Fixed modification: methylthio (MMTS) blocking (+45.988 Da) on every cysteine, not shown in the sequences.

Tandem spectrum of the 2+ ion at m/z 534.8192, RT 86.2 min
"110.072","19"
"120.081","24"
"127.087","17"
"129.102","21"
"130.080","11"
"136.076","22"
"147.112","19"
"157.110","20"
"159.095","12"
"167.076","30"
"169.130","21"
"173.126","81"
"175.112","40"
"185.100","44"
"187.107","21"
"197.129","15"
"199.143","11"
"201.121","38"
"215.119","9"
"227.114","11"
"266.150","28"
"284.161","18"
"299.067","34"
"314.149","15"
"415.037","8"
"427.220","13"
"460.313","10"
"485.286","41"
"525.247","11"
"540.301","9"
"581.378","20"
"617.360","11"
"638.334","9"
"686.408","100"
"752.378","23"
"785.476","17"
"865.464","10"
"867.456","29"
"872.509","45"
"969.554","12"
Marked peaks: 147.112: y1, 460.313: y4, 686.408: y6, 785.476: y7, 872.509: y8, 969.554: y9, 485.286: y9 2+, 197.129: b2, 284.161: b3, 129.102: y1-H2O, 266.150: b3-H2O, 427.220: int PESL, 540.301: int PESLL
Potential peptides:
- VPSVPESLLK (very strong, 99%)
Mods: none
Calculated mass: 1067.6227 Da
Backbone bonds with an ion: 6 of 9
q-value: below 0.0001
Taxon: Gallus gallus
Neutral mass: 1067.624 Da

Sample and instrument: Sample origin: Gallus gallus. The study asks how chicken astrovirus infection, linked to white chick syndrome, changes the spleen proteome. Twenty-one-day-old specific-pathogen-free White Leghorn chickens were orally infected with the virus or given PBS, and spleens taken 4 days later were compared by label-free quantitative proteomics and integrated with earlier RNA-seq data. Experimental condition: strain: specific-pathogen-free White Leghorn; material: spleen; time: 4 days post-infection. Proteolytic enzyme: trypsin. Acquisition was done on Q Exactive.